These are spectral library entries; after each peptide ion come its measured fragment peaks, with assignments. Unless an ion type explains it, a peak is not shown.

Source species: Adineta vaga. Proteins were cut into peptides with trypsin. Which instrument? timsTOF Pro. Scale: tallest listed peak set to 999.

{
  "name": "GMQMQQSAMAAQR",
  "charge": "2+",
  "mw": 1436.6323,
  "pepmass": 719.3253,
  "mzs": [300.098, 317.134, 448.169, 616.291, 647.326, 734.363, 862.422, 990.484, 1121.525],
  "intensities": [201, 231, 190, 503, 245, 999, 933, 498, 163],
  "annotation": ["b3-NH3", "b3", "b4", "y11-H2O^2+", "y6", "y7", "y8", "y9", "y10"]
}
Estimated probability: 0.99